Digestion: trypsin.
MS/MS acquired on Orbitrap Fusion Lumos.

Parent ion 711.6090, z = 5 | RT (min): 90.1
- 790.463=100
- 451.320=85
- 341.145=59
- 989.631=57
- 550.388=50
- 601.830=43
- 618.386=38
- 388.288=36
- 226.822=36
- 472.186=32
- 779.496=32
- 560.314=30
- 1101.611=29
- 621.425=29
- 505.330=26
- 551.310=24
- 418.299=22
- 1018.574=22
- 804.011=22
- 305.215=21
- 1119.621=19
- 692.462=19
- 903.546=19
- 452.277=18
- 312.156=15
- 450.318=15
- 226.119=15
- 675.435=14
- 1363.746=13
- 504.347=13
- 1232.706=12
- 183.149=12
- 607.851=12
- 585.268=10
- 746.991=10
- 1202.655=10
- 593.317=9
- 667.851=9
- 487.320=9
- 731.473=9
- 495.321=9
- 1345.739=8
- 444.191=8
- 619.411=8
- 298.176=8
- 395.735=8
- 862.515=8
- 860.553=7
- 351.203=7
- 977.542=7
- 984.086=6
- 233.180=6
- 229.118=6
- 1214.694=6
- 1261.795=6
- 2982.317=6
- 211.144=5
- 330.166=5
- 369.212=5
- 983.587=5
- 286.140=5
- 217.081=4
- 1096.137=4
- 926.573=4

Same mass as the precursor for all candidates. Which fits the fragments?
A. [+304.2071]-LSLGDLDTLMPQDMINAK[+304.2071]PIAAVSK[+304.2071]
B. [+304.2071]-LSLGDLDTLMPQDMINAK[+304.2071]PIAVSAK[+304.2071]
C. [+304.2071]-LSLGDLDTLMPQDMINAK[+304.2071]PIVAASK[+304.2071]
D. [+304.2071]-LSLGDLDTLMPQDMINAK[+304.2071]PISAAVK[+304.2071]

(D)

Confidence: almost certain
Peaks accounted for:
- 183.15: int(PI-CO)
- 211.14: int(PI)
- 217.08: int(DT)
- 226.12: int(PQ)
- 229.12: int(DL)
- 286.14: int(LGD)
- 298.18: int(PIS)
- 305.22: whole tag
- 312.16: int(LDT-H2O)
- 330.17: int(LDT)
- 341.15: int(PQD)
- 369.21: int(PISA)
- 418.30: b1
- 451.32: y1
- 472.19: int(MPQD)
- 487.32: b2-H2O
- 495.32: y7++
- 504.35: int(AK[+304.2071])
- 505.33: b2
- 550.39: y2
- 585.27: int(PQDMI)
- 618.39: int(NAK[+304.2071])
- 621.43: y3
- 675.44: b4
- 692.46: y4
- 731.47: int(INAK[+304.2071])
- 746.99: y9++
- 779.50: y5
- 790.46: b5
- 804.01: y10++
- 860.55: y11++
- 903.55: b6
- 983.59: y13++
- 984.09: y13++ isotope
- 989.63: y7
- 1018.57: b7
- 1096.14: y15++
- 1101.61: b8-H2O
- 1119.62: b8
- 1214.69: b9-H2O
- 1232.71: b9
- 1345.74: b10-H2O
- 1363.75: b10